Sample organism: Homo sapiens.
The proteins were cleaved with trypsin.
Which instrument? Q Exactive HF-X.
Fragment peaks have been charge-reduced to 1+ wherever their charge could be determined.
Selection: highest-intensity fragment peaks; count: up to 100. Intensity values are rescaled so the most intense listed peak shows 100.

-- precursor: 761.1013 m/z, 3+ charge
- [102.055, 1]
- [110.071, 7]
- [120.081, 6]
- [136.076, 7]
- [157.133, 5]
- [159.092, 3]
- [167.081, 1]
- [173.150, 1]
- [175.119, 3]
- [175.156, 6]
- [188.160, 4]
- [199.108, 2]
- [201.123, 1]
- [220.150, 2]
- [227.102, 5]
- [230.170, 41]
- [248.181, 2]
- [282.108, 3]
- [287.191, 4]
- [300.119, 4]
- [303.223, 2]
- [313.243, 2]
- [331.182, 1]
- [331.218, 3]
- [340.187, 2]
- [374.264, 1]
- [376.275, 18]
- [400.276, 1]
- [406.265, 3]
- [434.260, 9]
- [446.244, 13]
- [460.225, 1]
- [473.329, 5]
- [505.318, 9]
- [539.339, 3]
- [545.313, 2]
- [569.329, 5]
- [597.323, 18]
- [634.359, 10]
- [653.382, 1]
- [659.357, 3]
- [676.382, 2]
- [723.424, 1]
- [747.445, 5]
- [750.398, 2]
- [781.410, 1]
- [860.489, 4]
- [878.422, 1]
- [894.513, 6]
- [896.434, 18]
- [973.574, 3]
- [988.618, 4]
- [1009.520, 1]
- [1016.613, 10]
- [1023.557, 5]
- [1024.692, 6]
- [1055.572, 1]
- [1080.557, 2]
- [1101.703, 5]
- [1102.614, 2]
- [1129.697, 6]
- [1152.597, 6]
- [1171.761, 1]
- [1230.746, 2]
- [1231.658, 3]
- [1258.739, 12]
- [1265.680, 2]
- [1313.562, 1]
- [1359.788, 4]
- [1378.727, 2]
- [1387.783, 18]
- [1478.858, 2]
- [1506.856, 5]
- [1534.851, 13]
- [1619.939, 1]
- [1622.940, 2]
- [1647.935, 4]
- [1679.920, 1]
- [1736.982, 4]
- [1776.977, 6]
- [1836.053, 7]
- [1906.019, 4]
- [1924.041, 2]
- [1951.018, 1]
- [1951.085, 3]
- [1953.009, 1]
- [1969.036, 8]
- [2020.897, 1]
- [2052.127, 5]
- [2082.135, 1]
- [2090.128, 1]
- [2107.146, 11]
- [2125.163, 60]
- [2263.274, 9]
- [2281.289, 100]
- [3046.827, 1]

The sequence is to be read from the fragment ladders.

The 3+ precursor ion, m/z 761.1013, has neutral mass 2280.282 Da.

y ladder (C-terminus first), start = water + proton (19.018):
y1 376.275: +357.257 = K(+229.16)
y2 505.318: +129.043 = E
y3 634.359: +129.041 = E
y4 747.445: +113.086 = L/I
y5 894.513: +147.068 = F
y6 1023.557: +129.044 = E
y7 1152.597: +129.040 = E
y8 1265.680: +113.083 = L/I
y9 1622.940: +357.260 = K(+229.16)
y10 1736.982: +114.042 = N
y11 1836.053: +99.071 = V
y12 1951.085: +115.032 = D
Remainder from the last y ion to MH+: 330.20 = T with the terminal +229.16

b series, read from the N-terminus, beginning at a proton (1.007):
b1 331.218: +330.211 = T with the terminal +229.16
b2 446.244: +115.026 = D
b3 545.313: +99.069 = V
b4 659.357: +114.044 = N
b5 1016.613: +357.256 = K(+229.16)
b6 1129.697: +113.084 = L/I
b7 1258.739: +129.042 = E
b8 1387.783: +129.044 = E
b9 1534.851: +147.068 = F
b10 1647.935: +113.084 = L/I
b11 1776.977: +129.042 = E
b12 1906.019: +129.042 = E
The whole peptide (MH+ - H2O) lies 357.26 above the last b ion, matching K(+229.16)

This spectrum was matched to (tmt)-TDVNK(tmt)IEEFLEEK(tmt), which has a computed mass of 2280.282 Da. The mass differences alone cannot distinguish L from I.

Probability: 99%
Marked peaks: 2281.289 prec | 230.170 cleaved tag | 376.275 y1 | 1387.783 b8 | 446.244 b2 | 1534.851 b9 | 1258.739 b7 | 634.359 y3 | 1016.613 b5 | 505.318 y2 | 1836.053 y11 | 1129.697 b6 | 120.081 imm. F | 1776.977 b11 | 1152.597 y7 | 894.513 y5 | 747.445 y4 | 1506.856 a9 | 1023.557 y6 | 1101.703 a6 | 1647.935 b10 | 1906.019 b12 | 988.618 a5 | 1359.788 a8 | 860.489 y10-NH3++ | 1736.982 y10 | 1951.085 y12 | 331.218 b1 | 659.357 b4 | 545.313 b3 | 1265.680 y8 | 303.223 a1 | 1622.940 y9 | 1230.746 a7 | 1619.939 a10 | 102.055 imm. E